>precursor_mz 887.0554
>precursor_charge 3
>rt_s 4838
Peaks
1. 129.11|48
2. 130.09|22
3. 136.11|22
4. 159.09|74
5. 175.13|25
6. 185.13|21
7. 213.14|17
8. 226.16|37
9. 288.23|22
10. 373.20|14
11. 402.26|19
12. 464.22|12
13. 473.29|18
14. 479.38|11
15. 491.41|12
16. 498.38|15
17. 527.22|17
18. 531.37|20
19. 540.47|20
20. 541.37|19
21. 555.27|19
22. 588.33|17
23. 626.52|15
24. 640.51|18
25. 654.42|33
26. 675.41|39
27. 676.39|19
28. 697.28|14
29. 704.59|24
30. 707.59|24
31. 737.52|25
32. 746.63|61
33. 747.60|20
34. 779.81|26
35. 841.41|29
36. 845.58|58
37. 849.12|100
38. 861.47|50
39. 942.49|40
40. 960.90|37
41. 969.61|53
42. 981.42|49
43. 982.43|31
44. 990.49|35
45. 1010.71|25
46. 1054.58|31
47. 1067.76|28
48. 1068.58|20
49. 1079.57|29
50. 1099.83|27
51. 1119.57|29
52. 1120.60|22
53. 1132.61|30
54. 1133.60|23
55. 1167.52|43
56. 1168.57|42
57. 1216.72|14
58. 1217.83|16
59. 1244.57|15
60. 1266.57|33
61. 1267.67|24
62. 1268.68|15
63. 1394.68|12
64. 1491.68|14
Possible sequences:
1. AN[Deamidated]HGPGMAMNWPQFEEWSADLNR 0.65
2. ANHGPGMAMN[Deamidated]WPQFEEWSADLNR 0.10
3. ANHGPGMAMNWPQFEEWSADLNR at M+1 0.05
From protein: Protein kinase C and casein kinase substrate in neurons protein 2 (Pacsin2, Q9WVE8)
Identified fragments (first sequence): 175.13 (y(1)), 402.26 (y(3)), 588.33 (y(5)), 675.41 (y(6)), 861.47 (y(7)), 990.49 (y(8)), 1119.57 (y(9)), 1266.57 (y(10)), 1394.68 (y(11)), 1491.68 (y(12)), 746.63 (y(12)(2+)), 697.28 (b(13)(2+)), 737.52 (y(12)-H2O(2+) or b(8)), 159.09 (W immonium), 676.39 (y(6)+i), 1120.60 (y(9)+i), 1267.67 (y(10)+i)

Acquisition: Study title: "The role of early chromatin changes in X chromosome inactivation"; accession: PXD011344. The biological source of the sample is Mus musculus. Sample conditions: strain: TX1072 female embryonic stem cell line or derived clone; material: embryonic stem cell nuclear extract; extract: anti-FLAG immunoprecipitation, on-bead digest. enzyme=trypsin. Fragment spectra were generated by HCD and measured on Orbitrap Fusion. Fragment tolerance: 0.5 m/z.